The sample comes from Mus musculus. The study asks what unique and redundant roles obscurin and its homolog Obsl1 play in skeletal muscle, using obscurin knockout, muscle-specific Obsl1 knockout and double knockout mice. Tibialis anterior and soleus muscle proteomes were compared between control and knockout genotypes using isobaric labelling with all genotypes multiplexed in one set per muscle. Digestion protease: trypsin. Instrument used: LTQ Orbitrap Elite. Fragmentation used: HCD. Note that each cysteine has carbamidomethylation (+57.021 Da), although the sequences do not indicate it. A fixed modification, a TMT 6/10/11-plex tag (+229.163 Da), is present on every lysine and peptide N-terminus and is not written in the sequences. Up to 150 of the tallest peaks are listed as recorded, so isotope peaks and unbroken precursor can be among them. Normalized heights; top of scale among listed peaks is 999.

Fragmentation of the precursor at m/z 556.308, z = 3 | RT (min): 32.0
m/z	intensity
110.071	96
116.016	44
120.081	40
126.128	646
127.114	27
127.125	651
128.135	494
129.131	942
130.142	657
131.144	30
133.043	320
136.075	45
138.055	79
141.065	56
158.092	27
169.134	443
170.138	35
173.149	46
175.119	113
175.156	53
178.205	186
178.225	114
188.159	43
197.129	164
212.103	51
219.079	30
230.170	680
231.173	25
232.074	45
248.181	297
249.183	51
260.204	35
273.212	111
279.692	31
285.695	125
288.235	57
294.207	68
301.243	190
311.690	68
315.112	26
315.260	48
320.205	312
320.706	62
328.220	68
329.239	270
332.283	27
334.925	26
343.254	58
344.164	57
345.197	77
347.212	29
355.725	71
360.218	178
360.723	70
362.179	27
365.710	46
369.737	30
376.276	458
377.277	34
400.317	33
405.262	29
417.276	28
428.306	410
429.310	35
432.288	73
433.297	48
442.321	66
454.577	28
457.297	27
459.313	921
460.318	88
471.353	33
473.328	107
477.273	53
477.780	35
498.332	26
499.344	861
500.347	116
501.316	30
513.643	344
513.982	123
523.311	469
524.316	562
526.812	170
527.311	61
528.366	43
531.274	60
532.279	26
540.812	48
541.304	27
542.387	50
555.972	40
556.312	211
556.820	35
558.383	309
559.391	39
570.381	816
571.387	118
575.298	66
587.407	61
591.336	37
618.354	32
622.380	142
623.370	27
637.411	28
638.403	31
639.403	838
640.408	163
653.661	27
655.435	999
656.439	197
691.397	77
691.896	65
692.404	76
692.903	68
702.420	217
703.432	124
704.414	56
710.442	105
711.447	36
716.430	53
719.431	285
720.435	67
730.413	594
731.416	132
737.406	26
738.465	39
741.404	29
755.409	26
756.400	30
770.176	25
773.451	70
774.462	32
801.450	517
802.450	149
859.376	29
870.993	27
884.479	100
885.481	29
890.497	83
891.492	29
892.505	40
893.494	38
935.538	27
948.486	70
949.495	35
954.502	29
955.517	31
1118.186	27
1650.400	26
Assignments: [(376.276, "y1 +K"), (523.311, "y2 +M(ox)"), (622.380, "y3 +V"), (311.690, "y3++"), (719.431, "y4 +P"), (360.218, "y4++"), (329.239, "b1 +V"), (428.306, "b2 +V"), (499.344, "b3 +A"), (570.381, "b4 +A"), (730.413, "b5 +C"), (801.450, "b6 +A"), (948.486, "b7 +M(ox)"), (459.313, "y2-CH4SO"), (558.383, "y3-CH4SO"), (279.692, "y3-CH4SO++"), (655.435, "y4-CH4SO"), (328.220, "y4-CH4SO++"), (301.243, "a1"), (400.317, "a2"), (471.353, "a3"), (542.387, "a4"), (702.420, "a5"), (773.451, "a6"), (556.312, "parent+++"), (344.164, "internal-M(ox)PV"), (133.043, "imm. C(cam)"), (230.170, "tag ion"), (126.128, "tag reporter"), (127.125, "tag reporter"), (128.135, "tag reporter"), (129.131, "tag reporter"), (130.142, "tag reporter"), (131.144, "tag reporter"), (231.173, "tag ion iso1"), (360.723, "y4++ iso1"), (377.277, "y1 iso1"), (429.310, "b2 iso1"), (460.318, "y2-CH4SO iso1"), (500.347, "b3 iso1"), (559.391, "y3-CH4SO iso1"), (571.387, "b4 iso1"), (656.439, "y4-CH4SO iso1"), (720.435, "y4 iso1"), (731.416, "b5 iso1"), (802.450, "b6 iso1"), (949.495, "b7 iso1")]
Candidate peptides:
1) VVAACAM(ox)PVM(ox)K	99%
Molecular formula: C66[13C]8H129N15[15N]2O19S3
Calculated mass: 1665.9022 Da
Backbone bonds with an ion: 10 of 10
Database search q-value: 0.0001
Taxon: Mus musculus
Stretches of unproven order: none